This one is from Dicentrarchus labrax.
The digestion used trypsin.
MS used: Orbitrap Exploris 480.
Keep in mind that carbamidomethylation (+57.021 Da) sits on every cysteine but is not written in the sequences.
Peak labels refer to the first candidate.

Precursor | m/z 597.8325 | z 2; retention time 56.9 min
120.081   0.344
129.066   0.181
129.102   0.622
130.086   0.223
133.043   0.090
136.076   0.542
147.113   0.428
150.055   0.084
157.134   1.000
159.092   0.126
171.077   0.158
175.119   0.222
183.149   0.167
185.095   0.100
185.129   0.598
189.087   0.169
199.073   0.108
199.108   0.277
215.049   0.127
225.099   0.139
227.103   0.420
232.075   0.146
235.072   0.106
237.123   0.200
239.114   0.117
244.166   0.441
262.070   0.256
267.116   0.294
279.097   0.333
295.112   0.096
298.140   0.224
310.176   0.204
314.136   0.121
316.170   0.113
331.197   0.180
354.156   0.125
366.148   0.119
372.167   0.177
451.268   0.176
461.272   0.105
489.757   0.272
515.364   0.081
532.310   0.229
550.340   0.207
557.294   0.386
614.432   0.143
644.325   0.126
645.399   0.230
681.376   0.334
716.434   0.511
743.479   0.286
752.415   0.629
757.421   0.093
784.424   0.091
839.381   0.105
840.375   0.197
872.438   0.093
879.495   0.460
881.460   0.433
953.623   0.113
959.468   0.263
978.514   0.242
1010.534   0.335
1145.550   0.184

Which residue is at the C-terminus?
Lysine (K)

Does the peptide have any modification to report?
The answer is no.

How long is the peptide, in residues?
It has 11 residues.

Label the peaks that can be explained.
y1 147.113, y4 461.272, y5 532.310, y6 645.399, y7 716.434, y8 879.495, y9 1010.534, b2 185.129, b3 316.170, y1-H2O 129.102, y1-NH3 130.086, a2 157.134, int. MYA 366.148, imm Y 136.076

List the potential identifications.
AIMYALANTVK - 0.99